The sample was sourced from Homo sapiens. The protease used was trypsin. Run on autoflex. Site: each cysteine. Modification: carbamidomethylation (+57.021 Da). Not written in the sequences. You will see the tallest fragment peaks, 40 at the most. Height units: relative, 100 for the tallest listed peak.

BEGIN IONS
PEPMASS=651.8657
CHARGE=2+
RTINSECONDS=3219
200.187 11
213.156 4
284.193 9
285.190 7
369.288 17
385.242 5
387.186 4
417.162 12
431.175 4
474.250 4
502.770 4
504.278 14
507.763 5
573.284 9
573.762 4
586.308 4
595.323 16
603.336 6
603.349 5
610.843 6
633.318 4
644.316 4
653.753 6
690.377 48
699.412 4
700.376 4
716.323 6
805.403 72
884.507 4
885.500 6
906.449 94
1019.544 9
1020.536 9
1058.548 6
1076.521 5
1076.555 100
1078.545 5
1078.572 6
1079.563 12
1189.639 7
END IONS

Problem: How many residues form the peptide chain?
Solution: Number of residues: 12.

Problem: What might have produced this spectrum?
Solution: ILGLTDSVTEVR, 0.99

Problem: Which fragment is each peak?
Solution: b3 = 284.19, internal-LGLT = 385.24, internal-GLTD = 387.19, y4 = 504.28, y11++ = 595.32, y5 = 603.35, y6 = 690.38, y7 = 805.40, y8 = 906.45, y10-H2O = 1058.55, y10 = 1076.56, y11 = 1189.64